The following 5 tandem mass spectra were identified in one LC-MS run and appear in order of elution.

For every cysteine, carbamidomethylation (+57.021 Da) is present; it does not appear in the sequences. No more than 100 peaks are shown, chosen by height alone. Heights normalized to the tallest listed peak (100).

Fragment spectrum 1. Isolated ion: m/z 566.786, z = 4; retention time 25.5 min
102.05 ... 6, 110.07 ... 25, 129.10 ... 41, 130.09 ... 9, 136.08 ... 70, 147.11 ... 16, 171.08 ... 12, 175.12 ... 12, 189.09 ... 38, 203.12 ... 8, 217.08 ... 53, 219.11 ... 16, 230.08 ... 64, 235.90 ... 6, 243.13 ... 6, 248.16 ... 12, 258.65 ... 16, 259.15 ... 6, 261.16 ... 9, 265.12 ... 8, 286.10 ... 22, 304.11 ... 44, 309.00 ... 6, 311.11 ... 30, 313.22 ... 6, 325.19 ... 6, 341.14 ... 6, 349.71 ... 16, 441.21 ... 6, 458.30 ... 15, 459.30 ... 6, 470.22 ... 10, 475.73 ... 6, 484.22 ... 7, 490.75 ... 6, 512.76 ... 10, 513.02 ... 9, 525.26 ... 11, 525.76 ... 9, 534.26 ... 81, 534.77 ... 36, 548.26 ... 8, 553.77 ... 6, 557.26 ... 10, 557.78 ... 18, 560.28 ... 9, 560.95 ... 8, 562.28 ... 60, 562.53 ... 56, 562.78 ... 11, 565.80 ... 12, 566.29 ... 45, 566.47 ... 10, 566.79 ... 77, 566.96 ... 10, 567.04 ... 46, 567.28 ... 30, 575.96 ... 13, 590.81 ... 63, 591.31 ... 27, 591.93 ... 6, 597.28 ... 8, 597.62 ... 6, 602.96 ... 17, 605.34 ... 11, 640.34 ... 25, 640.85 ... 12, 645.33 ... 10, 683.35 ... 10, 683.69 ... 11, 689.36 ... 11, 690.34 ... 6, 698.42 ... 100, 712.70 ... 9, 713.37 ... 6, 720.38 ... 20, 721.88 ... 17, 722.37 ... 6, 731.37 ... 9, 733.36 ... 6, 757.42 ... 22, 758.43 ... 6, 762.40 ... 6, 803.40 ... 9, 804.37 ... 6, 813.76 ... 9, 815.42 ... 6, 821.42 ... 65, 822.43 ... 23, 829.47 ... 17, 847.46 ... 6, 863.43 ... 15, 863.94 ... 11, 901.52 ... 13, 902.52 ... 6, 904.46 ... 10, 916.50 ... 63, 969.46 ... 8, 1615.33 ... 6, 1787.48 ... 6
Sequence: ESHGKPGEYVLSVYSDGQRR
ID confidence: 90%
Modified residues: none
Explained intensity: 37%
Source protein: Tyrosine-protein kinase Fer (FER, P16591)
Organism: Homo sapiens
Peak assignments: 102.05: a1, 110.07: imm(H), 136.08: imm(Y), 175.12: y1, 189.09: a2, 217.08: b2, 258.65: y4 2+, 259.15: y4 2+ isotope, 441.21: y7 2+, 484.22: b9-H2O 2+, 490.75: y8 2+, 512.76: y18 4+, 525.26: y9-H2O 2+, 525.76: y9-H2O 2+ isotope, 534.26: y9 2+, 534.77: y9 2+ isotope, 562.28: prec-H2O 4+, 562.53: prec-H2O 4+ isotope, 562.78: prec-H2O 4+ 2nd isotope, 575.96: y15 3+, 590.81: y10 2+, 591.31: y10 2+ isotope, 640.34: y11 2+, 683.35: y18 3+, 683.69: y18 3+ isotope, 721.88: y12 2+, 804.37: b8-H2O, 863.43: y15 2+, 863.94: y15 2+ isotope

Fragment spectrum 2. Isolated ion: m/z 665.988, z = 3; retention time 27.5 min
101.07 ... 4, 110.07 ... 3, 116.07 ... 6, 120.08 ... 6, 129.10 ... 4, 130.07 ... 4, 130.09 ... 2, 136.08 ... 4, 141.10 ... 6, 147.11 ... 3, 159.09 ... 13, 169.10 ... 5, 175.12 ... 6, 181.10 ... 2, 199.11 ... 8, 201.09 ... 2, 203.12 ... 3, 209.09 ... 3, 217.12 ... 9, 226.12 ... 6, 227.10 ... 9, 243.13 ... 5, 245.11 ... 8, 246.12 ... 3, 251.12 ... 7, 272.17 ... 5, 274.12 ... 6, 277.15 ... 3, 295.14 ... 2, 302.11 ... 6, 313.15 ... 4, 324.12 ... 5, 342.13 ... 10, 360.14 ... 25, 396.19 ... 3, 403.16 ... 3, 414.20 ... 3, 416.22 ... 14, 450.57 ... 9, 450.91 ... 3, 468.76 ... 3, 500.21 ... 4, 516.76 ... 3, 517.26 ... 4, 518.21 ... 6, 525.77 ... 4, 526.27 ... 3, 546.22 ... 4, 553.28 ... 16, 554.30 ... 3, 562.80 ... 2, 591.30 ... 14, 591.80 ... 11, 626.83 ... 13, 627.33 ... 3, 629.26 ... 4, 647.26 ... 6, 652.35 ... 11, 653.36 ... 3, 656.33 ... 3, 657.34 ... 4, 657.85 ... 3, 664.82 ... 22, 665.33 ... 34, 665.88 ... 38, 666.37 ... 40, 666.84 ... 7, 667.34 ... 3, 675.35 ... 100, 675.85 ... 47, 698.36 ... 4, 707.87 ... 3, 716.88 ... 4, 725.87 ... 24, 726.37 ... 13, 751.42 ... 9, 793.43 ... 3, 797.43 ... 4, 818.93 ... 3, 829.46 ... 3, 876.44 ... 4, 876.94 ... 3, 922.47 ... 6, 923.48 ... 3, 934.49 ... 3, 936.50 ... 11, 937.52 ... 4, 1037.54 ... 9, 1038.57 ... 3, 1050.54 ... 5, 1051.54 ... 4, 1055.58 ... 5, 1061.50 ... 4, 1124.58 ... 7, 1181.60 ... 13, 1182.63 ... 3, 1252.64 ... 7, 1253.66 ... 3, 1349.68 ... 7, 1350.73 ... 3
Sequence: [Acetyl]-TTDWTPAGSTGQVVHGSPR
ID confidence: 99%
Modified residues: acetylation on the N-terminus
Explained intensity: 62%
Source protein: Cartilage intermediate layer protein 1 (CILP, O75339)
Organism: Homo sapiens
Peak assignments: 101.07: imm(Q), 110.07: imm(H), 116.07: a1, 141.10: internal-PA-CO, 159.09: imm(W), 169.10: internal-PA, 175.12: y1, 181.10: internal-TP-H2O, 199.11: internal-TP, 217.12: a2, 226.12: internal-PAG, 227.10: b2-H2O, 245.11: b2, 272.17: y2, 277.15: y5 2+, 302.11: internal-DW, 313.15: internal-PAGS, 342.13: b3-H2O, 360.14: b3, 403.16: internal-TDW, 416.22: y4, 468.76: y9 2+, 500.21: internal-DWTP, 546.22: b4, 553.28: y5, 562.80: y11 2+, 591.30: y12 2+, 591.80: y12 2+ isotope, 626.83: y13 2+, 627.33: y13 2+ isotope, 629.26: b5-H2O, 647.26: b5, 652.35: y6, 653.36: y6 isotope, 675.35: y14 2+, 675.85: y14 2+ isotope, 716.88: y15-H2O 2+, 725.87: y15 2+, 726.37: y15 2+ isotope, 751.42: y7, 818.93: y16 2+, 876.44: y17 2+, 876.94: y17 2+ isotope, 936.50: y9, 1037.54: y10, 1124.58: y11, 1181.60: y12, 1252.64: y13, 1349.68: y14

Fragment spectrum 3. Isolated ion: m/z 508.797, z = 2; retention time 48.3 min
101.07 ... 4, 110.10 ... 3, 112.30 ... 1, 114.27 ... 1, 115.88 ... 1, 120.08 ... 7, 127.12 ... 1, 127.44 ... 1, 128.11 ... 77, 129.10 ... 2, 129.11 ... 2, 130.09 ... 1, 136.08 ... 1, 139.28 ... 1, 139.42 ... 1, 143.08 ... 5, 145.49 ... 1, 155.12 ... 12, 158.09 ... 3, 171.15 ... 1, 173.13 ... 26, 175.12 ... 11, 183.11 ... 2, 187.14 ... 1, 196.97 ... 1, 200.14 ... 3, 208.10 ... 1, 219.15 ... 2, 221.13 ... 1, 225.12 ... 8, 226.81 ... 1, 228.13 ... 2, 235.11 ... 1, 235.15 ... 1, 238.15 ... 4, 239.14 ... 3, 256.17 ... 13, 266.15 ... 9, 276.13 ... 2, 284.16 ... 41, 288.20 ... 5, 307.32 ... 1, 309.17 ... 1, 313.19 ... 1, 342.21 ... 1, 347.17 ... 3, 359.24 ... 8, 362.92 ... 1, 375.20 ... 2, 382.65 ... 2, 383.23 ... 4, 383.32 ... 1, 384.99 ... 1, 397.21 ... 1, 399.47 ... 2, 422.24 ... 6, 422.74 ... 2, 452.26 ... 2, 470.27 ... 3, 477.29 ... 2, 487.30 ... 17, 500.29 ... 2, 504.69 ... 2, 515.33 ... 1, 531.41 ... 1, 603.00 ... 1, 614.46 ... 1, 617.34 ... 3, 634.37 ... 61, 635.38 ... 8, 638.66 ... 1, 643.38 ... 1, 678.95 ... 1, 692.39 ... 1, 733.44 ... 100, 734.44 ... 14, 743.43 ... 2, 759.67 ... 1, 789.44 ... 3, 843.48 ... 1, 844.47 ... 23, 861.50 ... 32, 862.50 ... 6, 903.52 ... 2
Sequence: [Acetyl]-LQVFQALR
ID confidence: 99%
Modified residues: acetylation on the N-terminus
Explained intensity: 78%
Source protein: GDH/6PGL endoplasmic bifunctional protein (H6PD, O95479)
Organism: Homo sapiens
Peak assignments: 101.07: imm(Q), 120.08: imm(F), 128.11: a1, 129.11: a1 isotope, 158.09: y1-NH3, 175.12: y1, 200.14: internal-QV-CO, 228.13: internal-QV, 256.17: a2, 266.15: b2-H2O, 276.13: internal-FQ, 284.16: b2, 288.20: y2, 309.17: y5-NH3 2+, 313.19: internal-QAL, 342.21: y3-NH3, 347.17: internal-FQA, 359.24: y3, 375.20: internal-QVF, 383.23: b3, 422.74: y7-NH3 2+, 470.27: y4-NH3, 487.30: y4, 500.29: prec-NH3 2+, 617.34: y5-NH3, 634.37: y5, 635.38: y5 isotope, 733.44: y6, 734.44: y6 isotope, 844.47: y7-NH3, 861.50: y7, 862.50: y7 isotope

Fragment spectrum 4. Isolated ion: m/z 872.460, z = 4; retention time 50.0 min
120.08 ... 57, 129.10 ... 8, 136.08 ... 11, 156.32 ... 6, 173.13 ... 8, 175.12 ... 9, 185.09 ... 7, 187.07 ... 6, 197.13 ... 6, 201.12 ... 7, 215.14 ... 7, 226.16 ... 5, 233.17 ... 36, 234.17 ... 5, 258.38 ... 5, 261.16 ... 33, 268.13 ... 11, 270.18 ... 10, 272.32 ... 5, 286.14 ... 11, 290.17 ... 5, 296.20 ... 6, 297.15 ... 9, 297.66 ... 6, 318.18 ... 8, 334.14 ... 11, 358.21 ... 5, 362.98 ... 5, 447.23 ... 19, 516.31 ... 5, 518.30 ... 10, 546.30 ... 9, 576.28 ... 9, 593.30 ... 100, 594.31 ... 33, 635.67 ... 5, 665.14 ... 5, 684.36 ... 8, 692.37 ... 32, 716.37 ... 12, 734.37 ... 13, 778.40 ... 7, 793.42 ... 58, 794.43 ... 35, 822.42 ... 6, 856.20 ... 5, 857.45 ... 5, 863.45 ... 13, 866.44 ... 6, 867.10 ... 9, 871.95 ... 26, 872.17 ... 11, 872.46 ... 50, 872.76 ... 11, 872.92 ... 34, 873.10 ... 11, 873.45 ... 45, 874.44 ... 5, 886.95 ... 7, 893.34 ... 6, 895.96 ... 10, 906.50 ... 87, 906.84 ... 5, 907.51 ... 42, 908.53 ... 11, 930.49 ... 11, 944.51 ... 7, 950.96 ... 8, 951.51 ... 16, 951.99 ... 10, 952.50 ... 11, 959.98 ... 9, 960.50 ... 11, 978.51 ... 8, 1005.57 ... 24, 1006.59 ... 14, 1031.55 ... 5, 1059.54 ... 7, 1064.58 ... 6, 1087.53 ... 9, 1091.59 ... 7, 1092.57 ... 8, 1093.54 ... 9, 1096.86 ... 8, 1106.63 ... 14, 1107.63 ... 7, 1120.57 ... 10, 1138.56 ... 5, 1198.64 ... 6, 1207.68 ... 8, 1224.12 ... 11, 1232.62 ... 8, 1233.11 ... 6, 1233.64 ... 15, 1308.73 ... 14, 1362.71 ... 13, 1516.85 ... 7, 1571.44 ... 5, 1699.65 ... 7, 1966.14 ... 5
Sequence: LFGEVTSPLFPKPYPNNFETTTVITVPTGYR at M+1
ID confidence: 85%
Modified residues: none
Explained intensity: 59%
Source protein: Complement C1r subcomponent (C1R, P00736)
Organism: Homo sapiens
Peak assignments: 120.08: imm(F), 136.08: imm(Y), 173.13: internal-VT-CO, 175.12: y1, 185.09: internal-SP, 187.07: internal-GE, 197.13: internal-VP, 201.12: internal-VT, 215.14: internal-IT, 226.16: internal-PK, 233.17: a2, 234.17: a2 isotope, 261.16: b2, 268.13: internal-GEV-H2O, 286.14: internal-GEV, 297.15: y5 2+, 297.66: y5 2+ isotope, 318.18: b3, 334.14: internal-FGE, 358.21: internal-PLF, 447.23: b4, 518.30: a5, 546.30: b5, 576.28: y5-NH3, 593.30: y5, 594.31: y5 isotope, 692.37: y6, 716.37: b7-H2O, 734.37: b7, 793.42: y7, 794.43: y7 isotope, 906.50: y8, 907.51: y8 isotope, 944.51: b9, 951.51: b17 2+, 1005.57: y9, 1091.59: b10, 1106.63: y10, 1107.63: y10 isotope, 1207.68: y11, 1232.62: b22-NH3 2+, 1308.73: y12

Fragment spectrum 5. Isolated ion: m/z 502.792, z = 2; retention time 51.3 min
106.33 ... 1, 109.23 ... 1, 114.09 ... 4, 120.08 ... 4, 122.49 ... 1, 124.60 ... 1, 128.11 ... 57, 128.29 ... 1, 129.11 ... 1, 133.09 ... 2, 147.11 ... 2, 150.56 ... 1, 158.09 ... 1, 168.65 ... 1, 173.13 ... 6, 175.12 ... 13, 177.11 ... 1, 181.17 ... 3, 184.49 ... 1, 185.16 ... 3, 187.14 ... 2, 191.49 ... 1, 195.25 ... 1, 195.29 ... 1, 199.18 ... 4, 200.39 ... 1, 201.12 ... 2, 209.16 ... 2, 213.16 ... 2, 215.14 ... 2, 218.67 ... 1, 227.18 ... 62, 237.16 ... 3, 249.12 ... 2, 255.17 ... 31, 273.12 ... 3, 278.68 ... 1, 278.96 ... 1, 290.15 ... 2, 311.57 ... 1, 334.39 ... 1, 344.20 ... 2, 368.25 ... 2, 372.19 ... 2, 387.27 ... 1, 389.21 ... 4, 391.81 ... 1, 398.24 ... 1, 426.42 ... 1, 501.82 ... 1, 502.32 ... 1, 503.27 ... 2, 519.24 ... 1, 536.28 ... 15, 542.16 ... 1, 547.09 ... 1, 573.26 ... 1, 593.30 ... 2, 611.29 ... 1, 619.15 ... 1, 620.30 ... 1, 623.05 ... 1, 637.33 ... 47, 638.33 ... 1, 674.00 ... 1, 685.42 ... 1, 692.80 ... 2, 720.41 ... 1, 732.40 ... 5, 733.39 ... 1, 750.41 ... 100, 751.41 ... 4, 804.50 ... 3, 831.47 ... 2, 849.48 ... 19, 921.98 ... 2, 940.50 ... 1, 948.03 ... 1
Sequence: [Acetyl]-LVLTFVDR
ID confidence: 99%
Modified residues: acetylation on the N-terminus
Explained intensity: 84%
Source protein: Cartilage intermediate layer protein 1 (CILP, O75339)
Organism: Homo sapiens
Peak assignments: 120.08: imm(F), 128.11: a1, 129.11: imm(R), 158.09: y1-NH3, 175.12: y1, 185.16: internal-VL-CO, 187.14: internal-LT-CO, 213.16: internal-VL, 215.14: internal-LT, 227.18: a2, 237.16: b2-H2O, 249.12: internal-TF, 255.17: b2, 273.12: y2-NH3, 290.15: y2, 368.25: b3, 372.19: y3-NH3, 389.21: y3, 536.28: y4, 620.30: y5-NH3, 637.33: y5, 638.33: y5 isotope, 732.40: y6-H2O, 733.39: y6-NH3, 750.41: y6, 751.41: y6 isotope, 831.47: y7-H2O, 849.48: y7

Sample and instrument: Source organism: Homo sapiens. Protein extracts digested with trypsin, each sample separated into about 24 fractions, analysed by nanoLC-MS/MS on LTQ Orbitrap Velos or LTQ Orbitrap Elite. Proteolysis was carried out with trypsin. Which fragmentation method? HCD.